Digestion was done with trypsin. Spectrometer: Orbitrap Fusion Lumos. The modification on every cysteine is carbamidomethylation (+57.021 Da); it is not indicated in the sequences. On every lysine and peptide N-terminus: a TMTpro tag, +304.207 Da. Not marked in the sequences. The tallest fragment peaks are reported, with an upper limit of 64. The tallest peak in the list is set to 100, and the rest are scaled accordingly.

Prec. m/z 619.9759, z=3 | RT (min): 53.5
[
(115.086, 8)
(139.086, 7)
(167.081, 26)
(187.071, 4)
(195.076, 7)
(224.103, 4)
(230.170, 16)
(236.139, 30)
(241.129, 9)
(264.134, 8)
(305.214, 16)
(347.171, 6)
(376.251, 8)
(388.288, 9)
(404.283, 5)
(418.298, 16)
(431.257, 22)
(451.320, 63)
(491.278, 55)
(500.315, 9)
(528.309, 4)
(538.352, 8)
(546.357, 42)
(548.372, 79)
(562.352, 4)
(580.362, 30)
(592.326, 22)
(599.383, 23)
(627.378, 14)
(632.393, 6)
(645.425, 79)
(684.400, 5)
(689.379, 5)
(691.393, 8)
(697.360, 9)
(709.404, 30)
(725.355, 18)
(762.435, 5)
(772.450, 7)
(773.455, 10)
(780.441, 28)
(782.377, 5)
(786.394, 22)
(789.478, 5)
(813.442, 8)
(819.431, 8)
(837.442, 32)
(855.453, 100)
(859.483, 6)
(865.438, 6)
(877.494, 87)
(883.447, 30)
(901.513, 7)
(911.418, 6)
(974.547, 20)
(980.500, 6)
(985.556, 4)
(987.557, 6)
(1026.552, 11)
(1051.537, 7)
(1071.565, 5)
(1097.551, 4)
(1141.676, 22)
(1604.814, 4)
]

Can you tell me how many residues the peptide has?
11 residues long.

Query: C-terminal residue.
K, lysine.

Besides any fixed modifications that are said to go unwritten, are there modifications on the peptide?
Yes. Modification(s): phosphorylation on S5.

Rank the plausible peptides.
ADEPS(ph)PPAEEK
Confidence in the match: very high, 99%
Other contenders: none close

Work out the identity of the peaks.
877.49 y5, 451.32 y1, 491.28 b2, 709.40 y3, 580.36 y2, 883.45 b6-H3PO4, 780.44 y4, 592.33 a3, 786.39 b5-H3PO4, 974.55 y6, 305.21 intact tag, 691.39 y3-H2O, 376.25 b1, 1051.54 b8-H3PO4, 980.50 b7-H3PO4, 859.48 y5-H2O, 762.44 y4-H2O, 562.35 y2-H2O